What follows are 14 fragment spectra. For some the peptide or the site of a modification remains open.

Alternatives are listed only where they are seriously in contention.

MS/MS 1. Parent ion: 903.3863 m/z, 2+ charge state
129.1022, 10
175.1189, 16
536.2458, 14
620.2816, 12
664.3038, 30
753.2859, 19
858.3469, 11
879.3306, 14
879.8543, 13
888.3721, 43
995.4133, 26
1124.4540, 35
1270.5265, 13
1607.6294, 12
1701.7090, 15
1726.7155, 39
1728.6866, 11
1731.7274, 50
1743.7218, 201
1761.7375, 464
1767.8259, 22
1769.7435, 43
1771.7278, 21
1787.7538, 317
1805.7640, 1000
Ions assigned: 175.1189 (y1); 536.2458 (y4-NH3); 664.3038 (y5-H2O); 995.4133 (b8); 1124.4540 (b9); 1607.6294 (y12); 1805.7640 (p)
First choice: VVHSYEELEENYTR plus a calcium ion in place of two protons (+37.947 Da), site not determined (40%); else something unlisted (60%)

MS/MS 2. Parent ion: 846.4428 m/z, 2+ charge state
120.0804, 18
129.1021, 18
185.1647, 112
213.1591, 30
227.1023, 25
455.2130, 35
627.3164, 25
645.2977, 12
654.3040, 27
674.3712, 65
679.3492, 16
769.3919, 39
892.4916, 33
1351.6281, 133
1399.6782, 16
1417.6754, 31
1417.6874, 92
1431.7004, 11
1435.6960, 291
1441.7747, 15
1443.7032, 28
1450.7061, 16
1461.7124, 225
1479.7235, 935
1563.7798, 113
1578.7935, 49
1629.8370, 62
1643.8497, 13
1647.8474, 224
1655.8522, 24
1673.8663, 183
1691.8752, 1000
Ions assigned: 129.1021 (y1-H2O); 185.1647 (a2); 213.1591 (b2); 627.3164 (y11 2+); 674.3712 (y6); 1461.7124 (y13-H2O); 1479.7235 (y13); 1578.7935 (y14); 1691.8752 (p)
First choice: LVPELDTIVPLESTK with a calcium ion in place of two protons (+37.947 Da) (unlocalised) (40%); else something unlisted (60%)

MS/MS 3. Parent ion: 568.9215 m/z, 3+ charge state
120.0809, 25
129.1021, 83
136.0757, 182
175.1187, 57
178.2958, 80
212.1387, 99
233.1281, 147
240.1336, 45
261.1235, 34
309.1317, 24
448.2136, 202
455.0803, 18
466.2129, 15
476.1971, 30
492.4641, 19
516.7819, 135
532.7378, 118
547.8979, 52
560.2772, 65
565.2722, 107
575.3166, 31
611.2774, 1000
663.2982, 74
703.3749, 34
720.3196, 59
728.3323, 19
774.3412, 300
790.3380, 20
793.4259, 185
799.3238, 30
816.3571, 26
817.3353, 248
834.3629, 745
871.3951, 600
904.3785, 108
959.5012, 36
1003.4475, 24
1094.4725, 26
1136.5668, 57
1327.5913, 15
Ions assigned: 120.0809 (imm(F)); 136.0757 (imm(Y)); 175.1187 (y1); 233.1281 (internal PY-CO); 261.1235 (internal PY); 448.2136 (y4); 466.2129 (b8 2+); 611.2774 (y5); 663.2982 (b5); 720.3196 (b6); 774.3412 (y6); 816.3571 (b7-H2O); 817.3353 (b7-NH3); 834.3629 (b7); 871.3951 (y7); 1094.4725 (b9)
First choice: KFEEEGNPYYSS[Formyl]AR (45%); else KFEEEGNPYYS[Formyl]SAR (45%)
Localization is not certain.

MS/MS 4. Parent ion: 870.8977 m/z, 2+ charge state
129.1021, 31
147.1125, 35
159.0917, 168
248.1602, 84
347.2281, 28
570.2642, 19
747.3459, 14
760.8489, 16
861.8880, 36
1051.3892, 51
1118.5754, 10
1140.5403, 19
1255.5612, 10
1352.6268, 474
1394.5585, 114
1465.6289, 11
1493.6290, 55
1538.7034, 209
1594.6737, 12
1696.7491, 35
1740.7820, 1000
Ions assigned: 129.1021 (y1-H2O); 147.1125 (y1); 159.0917 (imm(W)); 248.1602 (y2); 347.2281 (y3); 760.8489 (y13-H2O 2+); 861.8880 (p-H2O 2+); 1051.3892 (b9); 1140.5403 (y10); 1352.6268 (y12); 1394.5585 (b12); 1465.6289 (a13); 1493.6290 (b13); 1538.7034 (y13); 1594.6737 (b14); 1740.7820 (p)
First choice: AMWPDGQQDITEVTK and a sodium ion in place of a proton (+21.982 Da), position not fixed by the fragments (90%)

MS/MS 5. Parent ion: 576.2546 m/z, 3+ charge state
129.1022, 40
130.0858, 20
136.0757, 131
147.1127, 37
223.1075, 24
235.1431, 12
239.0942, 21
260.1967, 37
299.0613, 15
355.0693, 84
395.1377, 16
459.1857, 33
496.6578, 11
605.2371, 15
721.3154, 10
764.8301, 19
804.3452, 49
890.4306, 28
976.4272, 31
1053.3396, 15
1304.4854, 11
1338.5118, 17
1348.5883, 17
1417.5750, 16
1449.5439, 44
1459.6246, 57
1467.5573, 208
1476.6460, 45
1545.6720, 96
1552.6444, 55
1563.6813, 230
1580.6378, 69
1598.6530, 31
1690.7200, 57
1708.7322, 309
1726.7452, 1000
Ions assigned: 129.1022 (y1-H2O); 130.0858 (y1-NH3); 136.0757 (imm(Y)); 147.1127 (y1); 223.1075 (a2); 260.1967 (y2); 395.1377 (b6 2+); 459.1857 (b7 2+); 605.2371 (b9 2+); 1338.5118 (b10); 1348.5883 (y10); 1449.5439 (b11-H2O); 1459.6246 (y11-NH3); 1467.5573 (b11); 1476.6460 (y11); 1545.6720 (y12-H2O); 1552.6444 (a12); 1563.6813 (y12); 1580.6378 (b12); 1726.7452 (p)
First choice: YSQKEDKYEEEIK with a calcium ion in place of two protons (+37.947 Da) (unlocalised) (90%)

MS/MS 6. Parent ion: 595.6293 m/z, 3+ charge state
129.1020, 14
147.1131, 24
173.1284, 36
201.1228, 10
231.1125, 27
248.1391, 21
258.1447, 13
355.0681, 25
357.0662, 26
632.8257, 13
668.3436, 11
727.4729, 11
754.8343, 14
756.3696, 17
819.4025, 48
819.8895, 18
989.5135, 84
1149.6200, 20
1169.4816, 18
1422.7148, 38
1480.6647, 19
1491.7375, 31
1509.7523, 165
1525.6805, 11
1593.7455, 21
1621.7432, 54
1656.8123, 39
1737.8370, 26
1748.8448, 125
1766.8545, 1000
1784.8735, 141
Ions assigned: 129.1020 (y1-H2O); 147.1131 (y1); 248.1391 (a2); 632.8257 (y11 2+); 668.3436 (y12 2+); 727.4729 (y6); 754.8343 (b14-NH3 2+); 819.8895 (b15 2+); 1149.6200 (y10); 1169.4816 (b11-NH3); 1422.7148 (y13); 1491.7375 (y14-H2O); 1509.7523 (y14); 1525.6805 (b14); 1621.7432 (b15-NH3); 1656.8123 (y15); 1784.8735 (p)
First choice: QFSSADEAALKEPIIK with a calcium ion in place of two protons (+37.947 Da); the site is not settled (90%)

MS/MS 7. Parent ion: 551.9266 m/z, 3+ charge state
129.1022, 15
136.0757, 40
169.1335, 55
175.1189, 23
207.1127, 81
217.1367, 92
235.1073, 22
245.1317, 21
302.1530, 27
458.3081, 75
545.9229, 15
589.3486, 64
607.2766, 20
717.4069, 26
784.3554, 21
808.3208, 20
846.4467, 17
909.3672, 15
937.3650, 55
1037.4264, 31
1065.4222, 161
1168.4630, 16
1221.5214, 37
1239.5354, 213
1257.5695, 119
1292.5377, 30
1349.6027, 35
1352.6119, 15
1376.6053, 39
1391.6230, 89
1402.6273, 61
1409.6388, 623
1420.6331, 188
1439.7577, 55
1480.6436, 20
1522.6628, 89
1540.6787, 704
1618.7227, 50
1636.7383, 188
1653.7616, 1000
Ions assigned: 175.1189 (y1); 217.1367 (a2); 245.1317 (b2); 302.1530 (b3); 458.3081 (y4); 545.9229 (p-H2O 3+); 589.3486 (y5); 717.4069 (y6); 808.3208 (b7); 846.4467 (y7); 909.3672 (a8); 937.3650 (b8); 1037.4264 (a9); 1065.4222 (b9); 1221.5214 (y10-H2O); 1239.5354 (y10); 1352.6119 (y11); 1391.6230 (y12-H2O); 1409.6388 (y12); 1522.6628 (y13-H2O); 1540.6787 (y13); 1653.7616 (p)
First choice: IMGIPEEEQMGLLR plus a calcium ion in place of two protons (+37.947 Da), site not determined (90%)

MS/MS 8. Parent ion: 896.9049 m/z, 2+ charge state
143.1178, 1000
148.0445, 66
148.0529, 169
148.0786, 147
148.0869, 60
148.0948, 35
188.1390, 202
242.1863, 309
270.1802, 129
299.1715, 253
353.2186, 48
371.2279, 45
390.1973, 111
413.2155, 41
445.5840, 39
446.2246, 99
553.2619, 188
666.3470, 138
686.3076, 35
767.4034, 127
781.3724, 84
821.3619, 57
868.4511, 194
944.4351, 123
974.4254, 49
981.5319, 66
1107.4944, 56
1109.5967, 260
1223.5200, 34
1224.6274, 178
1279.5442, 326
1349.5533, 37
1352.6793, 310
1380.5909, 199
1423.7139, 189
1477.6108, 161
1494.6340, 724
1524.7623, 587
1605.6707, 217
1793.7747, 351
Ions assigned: 143.1178 (a1); 299.1715 (b2); 390.1973 (y4); 413.2155 (b3); 553.2619 (y5); 666.3470 (y6); 686.3076 (b6); 781.3724 (y7); 944.4351 (y8); 1107.4944 (y9); 1223.5200 (b10-NH3); 1279.5442 (y11); 1380.5909 (y12); 1477.6108 (y13-NH3); 1494.6340 (y13); 1605.6707 (y14-NH3)
First choice: [Carbamidomethyl]-IQNTGDYYDLYGGEK (65%); else something unlisted (35%)

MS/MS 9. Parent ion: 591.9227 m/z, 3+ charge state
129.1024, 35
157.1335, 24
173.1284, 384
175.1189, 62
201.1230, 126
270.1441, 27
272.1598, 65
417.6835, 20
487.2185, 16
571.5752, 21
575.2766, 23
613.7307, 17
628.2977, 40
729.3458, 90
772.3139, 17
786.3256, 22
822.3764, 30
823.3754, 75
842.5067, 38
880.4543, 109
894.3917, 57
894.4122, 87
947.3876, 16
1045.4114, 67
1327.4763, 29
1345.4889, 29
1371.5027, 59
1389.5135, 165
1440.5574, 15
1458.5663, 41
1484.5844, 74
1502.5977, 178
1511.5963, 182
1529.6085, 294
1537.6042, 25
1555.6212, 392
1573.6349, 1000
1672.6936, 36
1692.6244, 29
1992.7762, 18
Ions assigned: 173.1284 (a2); 175.1189 (y1); 201.1230 (b2); 272.1598 (b3); 613.7307 (y10 2+); 628.2977 (y5); 729.3458 (y6); 1045.4114 (b9); 1371.5027 (y11-H2O); 1389.5135 (y11); 1484.5844 (y12-H2O); 1502.5977 (y12); 1555.6212 (y13-H2O); 1573.6349 (y13); 1672.6936 (y14)
First choice: TVAIYSEQDTGQMHR, carrying a calcium ion in place of two protons (+37.947 Da) at an undetermined site (90%)

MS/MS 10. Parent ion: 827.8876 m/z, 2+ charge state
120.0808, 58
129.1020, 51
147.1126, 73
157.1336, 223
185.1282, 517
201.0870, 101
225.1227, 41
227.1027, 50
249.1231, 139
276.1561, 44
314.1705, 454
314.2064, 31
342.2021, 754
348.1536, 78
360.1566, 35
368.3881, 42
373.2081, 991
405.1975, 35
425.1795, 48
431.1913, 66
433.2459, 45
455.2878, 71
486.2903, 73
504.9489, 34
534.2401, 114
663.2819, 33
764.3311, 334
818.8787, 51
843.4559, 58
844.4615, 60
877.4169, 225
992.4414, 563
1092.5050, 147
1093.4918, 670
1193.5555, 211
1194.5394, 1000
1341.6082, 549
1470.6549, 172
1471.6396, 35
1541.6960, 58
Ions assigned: 120.0808 (imm(F)); 129.1020 (y1-H2O); 147.1126 (y1); 157.1336 (a2); 185.1282 (b2); 201.0870 (internal AE); 249.1231 (internal FT); 276.1561 (y2); 314.1705 (b3); 348.1536 (internal AEF); 405.1975 (y3); 534.2401 (y4); 663.2819 (y5); 764.3311 (y6); 818.8787 (p-H2O 2+); 877.4169 (y7); 992.4414 (y8); 1093.4918 (y9); 1194.5394 (y10); 1341.6082 (y11); 1470.6549 (y12); 1541.6960 (y13)
First choice: IAEFTTN[Deamidated]LTEEEEK (99%)
PTMs: deamidation on N7
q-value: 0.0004

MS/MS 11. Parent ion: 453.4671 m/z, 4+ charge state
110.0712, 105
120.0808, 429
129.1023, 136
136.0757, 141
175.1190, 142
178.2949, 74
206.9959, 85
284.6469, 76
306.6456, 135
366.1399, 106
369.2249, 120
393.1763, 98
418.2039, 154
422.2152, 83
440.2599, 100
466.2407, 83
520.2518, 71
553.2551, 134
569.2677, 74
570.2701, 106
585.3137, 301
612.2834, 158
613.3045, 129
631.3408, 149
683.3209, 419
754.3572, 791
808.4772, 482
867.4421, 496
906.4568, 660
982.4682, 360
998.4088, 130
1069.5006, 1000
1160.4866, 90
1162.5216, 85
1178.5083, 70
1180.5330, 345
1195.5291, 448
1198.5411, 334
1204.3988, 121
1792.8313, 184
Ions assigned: 110.0712 (imm(H)); 120.0808 (imm(F)); 175.1190 (y1); 306.6456 (y4 2+); 418.2039 (y3); 466.2407 (b4); 585.3137 (a5); 612.2834 (y4); 613.3045 (b5); 683.3209 (y5); 754.3572 (y6); 867.4421 (y7); 982.4682 (y8); 1069.5006 (y9); 1180.5330 (y10-H2O); 1198.5411 (y10)
First choice: KHEAFESDLAAH[Carbamidomethyl]QDR (75%); else something unlisted (25%)

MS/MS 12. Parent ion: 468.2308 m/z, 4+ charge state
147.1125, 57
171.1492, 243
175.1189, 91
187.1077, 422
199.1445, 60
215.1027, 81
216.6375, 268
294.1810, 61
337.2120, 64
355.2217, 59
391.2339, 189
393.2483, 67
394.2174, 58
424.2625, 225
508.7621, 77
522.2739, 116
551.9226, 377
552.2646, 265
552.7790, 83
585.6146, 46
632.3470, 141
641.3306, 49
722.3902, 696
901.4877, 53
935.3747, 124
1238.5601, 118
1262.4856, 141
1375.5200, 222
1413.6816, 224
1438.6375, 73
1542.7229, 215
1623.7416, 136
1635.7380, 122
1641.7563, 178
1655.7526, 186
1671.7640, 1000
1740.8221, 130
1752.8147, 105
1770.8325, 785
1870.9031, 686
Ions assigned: 171.1492 (a2); 175.1189 (y1); 199.1445 (b2); 216.6375 (y3 2+); 632.3470 (y5); 1238.5601 (b11); 1413.6816 (y12); 1438.6375 (b13); 1542.7229 (y13); 1671.7640 (y14); 1752.8147 (y15-H2O); 1770.8325 (y15)
First choice: VVEEAPSIFLDAETRR, carrying a calcium ion in place of two protons (+37.947 Da) at an undetermined site (40%); else something unlisted (60%)

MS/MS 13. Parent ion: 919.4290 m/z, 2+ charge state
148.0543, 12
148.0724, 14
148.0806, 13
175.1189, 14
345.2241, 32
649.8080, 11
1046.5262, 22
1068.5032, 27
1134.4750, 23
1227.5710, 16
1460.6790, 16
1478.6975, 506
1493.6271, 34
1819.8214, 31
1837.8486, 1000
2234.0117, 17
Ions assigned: 175.1189 (y1); 345.2241 (y3); 1460.6790 (y13-H2O); 1478.6975 (y13); 1493.6271 (b13); 1837.8486 (p)
First choice: IMDPNIVGSEHYDVAR, carrying a sodium ion in place of a proton (+21.982 Da) at an undetermined site (40%); else something unlisted (60%)

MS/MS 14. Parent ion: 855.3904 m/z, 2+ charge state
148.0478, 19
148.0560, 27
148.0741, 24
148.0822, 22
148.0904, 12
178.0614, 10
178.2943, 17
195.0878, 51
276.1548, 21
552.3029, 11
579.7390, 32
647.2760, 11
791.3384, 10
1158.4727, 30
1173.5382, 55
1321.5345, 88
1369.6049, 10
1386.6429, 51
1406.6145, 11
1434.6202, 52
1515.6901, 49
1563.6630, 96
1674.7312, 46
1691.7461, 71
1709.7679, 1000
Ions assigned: 195.0878 (b2); 276.1548 (y2); 552.3029 (y4); 579.7390 (b11 2+); 791.3384 (b8-NH3); 1158.4727 (b11); 1173.5382 (y10); 1321.5345 (b12); 1369.6049 (y12-NH3); 1386.6429 (y12); 1434.6202 (b13); 1515.6901 (y13); 1563.6630 (b14); 1709.7679 (p)
First choice: GHENVEAAQAEYIEK with a sodium ion in place of a proton (+21.982 Da); the site is not settled (90%)

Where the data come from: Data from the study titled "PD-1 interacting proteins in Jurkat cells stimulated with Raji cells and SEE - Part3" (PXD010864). Species: Homo sapiens. Peptides were generated by digestion with trypsin. Instrument: Orbitrap Fusion Lumos. Fragments with a clear isotope pattern were recalculated as singly charged ions.